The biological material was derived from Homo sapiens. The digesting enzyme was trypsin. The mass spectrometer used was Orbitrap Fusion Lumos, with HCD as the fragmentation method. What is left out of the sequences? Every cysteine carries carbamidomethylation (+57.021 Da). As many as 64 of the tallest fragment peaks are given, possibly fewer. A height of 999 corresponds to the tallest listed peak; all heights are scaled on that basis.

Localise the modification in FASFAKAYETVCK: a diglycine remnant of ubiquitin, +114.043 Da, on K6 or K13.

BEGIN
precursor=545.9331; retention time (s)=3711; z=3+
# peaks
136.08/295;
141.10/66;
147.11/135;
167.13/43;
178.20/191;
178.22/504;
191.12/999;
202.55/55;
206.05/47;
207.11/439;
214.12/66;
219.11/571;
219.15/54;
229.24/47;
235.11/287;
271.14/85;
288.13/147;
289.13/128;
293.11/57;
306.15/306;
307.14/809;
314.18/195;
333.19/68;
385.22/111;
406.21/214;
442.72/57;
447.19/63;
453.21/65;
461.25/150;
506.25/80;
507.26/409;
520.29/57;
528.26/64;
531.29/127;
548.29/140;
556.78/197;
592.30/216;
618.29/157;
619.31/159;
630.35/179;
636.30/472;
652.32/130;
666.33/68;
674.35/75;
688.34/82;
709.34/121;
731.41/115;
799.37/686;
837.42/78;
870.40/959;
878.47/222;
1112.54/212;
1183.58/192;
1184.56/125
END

Checked against y2 at 307.14, y6 at 799.37 and y7 at 870.40: K6 fits, no fit for K13. The location is K6: FASFAK[GG]AYETVCK.

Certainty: firm, 99%
Annotation: a2 at 191.12, y7 at 870.40, y2 at 307.14, y6 at 799.37, b2 at 219.11, y5 at 636.30, int. SF-CO at 207.11, y4 at 507.26, b3 at 306.15, Imm-Y at 136.08, int. SF at 235.11, y9^2 at 592.30, y3 at 406.21, y8 at 1112.54, y8^2 at 556.78, int. AK[GG] at 314.18, y9 at 1183.58, y5-H2O at 618.29, int. FAK[GG] at 461.25, b3-H2O at 288.13, int. SFAK[GG] at 548.29, y1 at 147.11, y2-H2O at 289.13, y11^2 at 709.34, int. AK[GG]A at 385.22, b5-H2O at 506.25, b7 at 837.42, int. YE at 293.11